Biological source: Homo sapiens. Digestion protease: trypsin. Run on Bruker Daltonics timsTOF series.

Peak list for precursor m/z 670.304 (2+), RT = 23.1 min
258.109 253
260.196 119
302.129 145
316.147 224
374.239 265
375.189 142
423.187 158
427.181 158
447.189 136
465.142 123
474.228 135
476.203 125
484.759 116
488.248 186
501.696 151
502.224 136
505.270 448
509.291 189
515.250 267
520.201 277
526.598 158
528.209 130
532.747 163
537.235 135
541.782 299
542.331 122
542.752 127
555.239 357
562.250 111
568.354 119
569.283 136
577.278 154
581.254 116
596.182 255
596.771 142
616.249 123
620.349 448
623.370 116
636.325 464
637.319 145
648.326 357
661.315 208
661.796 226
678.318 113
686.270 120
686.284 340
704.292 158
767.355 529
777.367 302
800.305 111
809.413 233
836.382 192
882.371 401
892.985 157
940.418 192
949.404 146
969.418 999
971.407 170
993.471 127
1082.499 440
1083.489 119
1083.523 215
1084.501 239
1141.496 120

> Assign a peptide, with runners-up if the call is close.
{"EQLSDMMMINK": 0.98}

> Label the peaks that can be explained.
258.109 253 b2
260.196 119 unknown
302.129 145 unknown
316.147 224 internal-LSD
374.239 265 y3
375.189 142 unknown
423.187 158 unknown
427.181 158 unknown
447.189 136 internal-LSDM
465.142 123 unknown
474.228 135 unknown
476.203 125 y8-H2O²⁺
484.759 116 unknown
488.248 186 y4-NH3
501.696 151 unknown
502.224 136 unknown
505.270 448 y4
509.291 189 unknown
515.250 267 unknown
520.201 277 unknown
526.598 158 unknown
528.209 130 unknown
532.747 163 y9-H2O²⁺
537.235 135 unknown
541.782 299 unknown
542.331 122 unknown
542.752 127 unknown
555.239 357 b5-H2O
562.250 111 unknown
568.354 119 unknown
569.283 136 unknown
577.278 154 unknown
581.254 116 unknown
596.182 255 unknown
596.771 142 y10-H2O²⁺
616.249 123 unknown
620.349 448 unknown
623.370 116 unknown
636.325 464 y5
637.319 145 unknown
648.326 357 unknown
661.315 208 unknown
661.796 226 precursor-NH3²⁺
678.318 113 unknown
686.270 120 unknown
686.284 340 b6-H2O
704.292 158 b6
767.355 529 y6
777.367 302 unknown
800.305 111 unknown
809.413 233 unknown
836.382 192 unknown
882.371 401 y7
892.985 157 unknown
940.418 192 unknown
949.404 146 unknown
969.418 999 y8
971.407 170 unknown
993.471 127 unknown
1082.499 440 y9
1083.489 119 unknown
1083.523 215 unknown
1084.501 239 unknown
1141.496 120 unknown

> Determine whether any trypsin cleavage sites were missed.
Missed sites: 0.

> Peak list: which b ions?
b2 and b6.

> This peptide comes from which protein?
Ras GTPase-activating-like protein IQGAP1 (IQGAP1, P46940), residues 943 to 953.